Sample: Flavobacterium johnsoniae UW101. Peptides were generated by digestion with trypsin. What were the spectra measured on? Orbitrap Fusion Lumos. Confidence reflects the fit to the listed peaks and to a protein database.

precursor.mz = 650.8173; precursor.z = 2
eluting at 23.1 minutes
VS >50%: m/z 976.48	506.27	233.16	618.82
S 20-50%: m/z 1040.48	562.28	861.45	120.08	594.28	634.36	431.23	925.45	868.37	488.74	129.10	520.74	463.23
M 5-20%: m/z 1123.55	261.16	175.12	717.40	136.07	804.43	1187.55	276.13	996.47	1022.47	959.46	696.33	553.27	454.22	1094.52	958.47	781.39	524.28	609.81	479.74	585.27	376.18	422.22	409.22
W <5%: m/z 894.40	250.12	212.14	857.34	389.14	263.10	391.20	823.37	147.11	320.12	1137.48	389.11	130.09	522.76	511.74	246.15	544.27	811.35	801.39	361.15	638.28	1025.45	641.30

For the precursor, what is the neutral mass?
It comes to 1299.620 Da, via (m/z − 1.00728) × 2.

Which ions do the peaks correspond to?
y9-CH4SO at 976.48; y4 at 506.27; a2 at 233.16; parent-CH4SO²⁺ at 618.82; y9 at 1040.48; y10-CH4SO²⁺ at 562.28; y8-CH4SO at 861.45; imm(F) at 120.08; y10²⁺ at 594.28; y5 at 634.36; y8-CH4SO²⁺ at 431.23; y8 at 925.45; y9-CH4SO²⁺ at 488.74; y9²⁺ at 520.74; y8²⁺ at 463.23; y10-CH4SO at 1123.55; b2 at 261.16; y1 at 175.12; y6-CH4SO at 717.40; imm(Y) at 136.07; y7-CH4SO at 804.43; y10 at 1187.55; internal M[Oxidation]K at 276.13; y9-H2O at 1022.47; y8-H2O²⁺ at 454.22; y6 at 781.39; y10-H2O²⁺ at 585.27; b3 at 376.18; y3 at 409.22; internal FD at 263.10; y6²⁺ at 391.20; internal FDG at 320.12; y9-H2O²⁺ at 511.74; y2 at 246.15

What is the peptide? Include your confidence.
  IFDGSM[Oxidation]KPYAR [near certain]

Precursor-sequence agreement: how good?
Theory gives m/z 650.8214; the error is then -6.2 ppm.

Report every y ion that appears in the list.
y1, y2, y3, y4, y5, y6, y8, y9 and y10.